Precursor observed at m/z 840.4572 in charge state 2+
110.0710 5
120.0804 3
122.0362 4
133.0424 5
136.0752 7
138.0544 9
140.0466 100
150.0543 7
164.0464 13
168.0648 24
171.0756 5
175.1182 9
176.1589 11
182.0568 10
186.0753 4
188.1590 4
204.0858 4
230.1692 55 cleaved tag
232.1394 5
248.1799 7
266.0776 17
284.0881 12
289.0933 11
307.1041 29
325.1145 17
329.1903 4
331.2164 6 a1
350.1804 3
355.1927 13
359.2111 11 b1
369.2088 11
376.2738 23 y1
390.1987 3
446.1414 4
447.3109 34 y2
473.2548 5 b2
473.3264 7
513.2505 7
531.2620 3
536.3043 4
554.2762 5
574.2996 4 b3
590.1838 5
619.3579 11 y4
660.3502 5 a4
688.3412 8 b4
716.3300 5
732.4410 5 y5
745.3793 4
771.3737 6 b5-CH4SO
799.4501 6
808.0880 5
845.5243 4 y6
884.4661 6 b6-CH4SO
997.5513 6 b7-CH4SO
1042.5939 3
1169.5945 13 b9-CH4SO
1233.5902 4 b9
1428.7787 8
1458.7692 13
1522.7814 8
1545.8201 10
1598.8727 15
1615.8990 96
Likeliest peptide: [TMT6plex]-ENTNM[Oxidation]LLGDAK[TMT6plex] (0.90)
PTMs: a TMT 6/10/11-plex tag on the N-terminus, oxidation on M5 and a TMT 6/10/11-plex tag on K11
Elemental formula: C65[13C]8H124N16[15N]2O24S
Error: +2.0 ppm
Explained intensity: 27%
Bond coverage: 9 of 10
Residues whose order the peaks leave open: G8-D9

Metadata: Derived from Nematostella vectensis. Protease: trypsin. Spectra from Q Exactive.